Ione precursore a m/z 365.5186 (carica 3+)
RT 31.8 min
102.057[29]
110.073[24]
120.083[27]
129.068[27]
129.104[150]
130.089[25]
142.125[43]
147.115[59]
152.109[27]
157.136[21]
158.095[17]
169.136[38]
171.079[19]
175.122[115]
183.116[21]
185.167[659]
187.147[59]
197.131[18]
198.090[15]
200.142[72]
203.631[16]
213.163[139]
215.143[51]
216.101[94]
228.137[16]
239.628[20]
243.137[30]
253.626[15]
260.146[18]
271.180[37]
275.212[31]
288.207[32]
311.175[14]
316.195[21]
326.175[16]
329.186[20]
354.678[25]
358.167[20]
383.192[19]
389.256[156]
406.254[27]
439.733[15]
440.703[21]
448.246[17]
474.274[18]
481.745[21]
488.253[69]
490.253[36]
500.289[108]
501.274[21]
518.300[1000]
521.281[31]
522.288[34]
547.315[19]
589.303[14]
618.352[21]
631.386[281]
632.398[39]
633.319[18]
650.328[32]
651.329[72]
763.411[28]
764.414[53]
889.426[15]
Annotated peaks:
| m/z | ion |
|---|---|
| 102.06 | imm(E) |
| 110.07 | imm(H) |
| 158.10 | y1-NH3 |
| 169.14 | a2 |
| 175.12 | y1 |
| 197.13 | b2 |
| 253.63 | b5++ |
| 354.68 | y6-H2O++ |
| 383.19 | y7-H2O++ |
| 440.70 | y8-H2O++ |
| 488.25 | y4 |
| 589.30 | y5 |
Call: PVDGHTPSER
P(correct): 40%
Next best: none close

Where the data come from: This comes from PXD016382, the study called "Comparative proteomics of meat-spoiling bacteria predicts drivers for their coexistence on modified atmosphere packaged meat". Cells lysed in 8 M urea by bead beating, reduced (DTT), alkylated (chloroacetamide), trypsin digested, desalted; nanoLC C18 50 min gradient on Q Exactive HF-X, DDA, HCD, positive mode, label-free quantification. Conditions of this sample: material: bacterial cells; medium: meat simulation medium; time: exponential growth phase. Proteins were digested with trypsin. The instrument was Q Exactive HF-X, and the fragmentation method was HCD.